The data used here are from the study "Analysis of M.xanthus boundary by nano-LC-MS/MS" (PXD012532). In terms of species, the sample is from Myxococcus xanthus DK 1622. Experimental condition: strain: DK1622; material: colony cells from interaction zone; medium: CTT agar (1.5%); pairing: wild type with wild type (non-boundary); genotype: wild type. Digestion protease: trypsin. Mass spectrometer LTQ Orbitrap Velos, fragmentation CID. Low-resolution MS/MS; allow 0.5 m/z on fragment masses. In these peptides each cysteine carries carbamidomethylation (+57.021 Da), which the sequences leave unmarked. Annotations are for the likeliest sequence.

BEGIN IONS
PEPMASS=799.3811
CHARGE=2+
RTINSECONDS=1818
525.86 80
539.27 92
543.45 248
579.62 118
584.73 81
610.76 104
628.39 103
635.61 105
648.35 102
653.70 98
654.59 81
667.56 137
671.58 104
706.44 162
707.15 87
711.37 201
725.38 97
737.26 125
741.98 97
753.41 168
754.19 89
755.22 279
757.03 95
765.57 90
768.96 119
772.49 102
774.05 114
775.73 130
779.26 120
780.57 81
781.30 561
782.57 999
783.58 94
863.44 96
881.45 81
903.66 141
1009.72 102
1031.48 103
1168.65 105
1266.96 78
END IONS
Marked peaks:
* 903.66 = y(8)
* 1168.65 = y(10)
* 782.57 = b(8)
* 881.45 = b(9)
* 1009.72 = b(10)
* 1266.96 = b(12)
* 765.57 = b(8)-17
* 863.44 = b(9)-18
* 783.58 = b(8) isotope
Best match: ADTAAHQSVQQEANK
Certainty: near certain
Mods: none
Chemical formula: C64H104N22O26
Monoisotopic mass: 1596.7492 Da
Mass error: -1.0 ppm
Intensity explained: 30%
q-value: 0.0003
Protein match: Uncharacterized protein (MXAN_4024, Q1D570)
Protein's organism: Myxococcus xanthus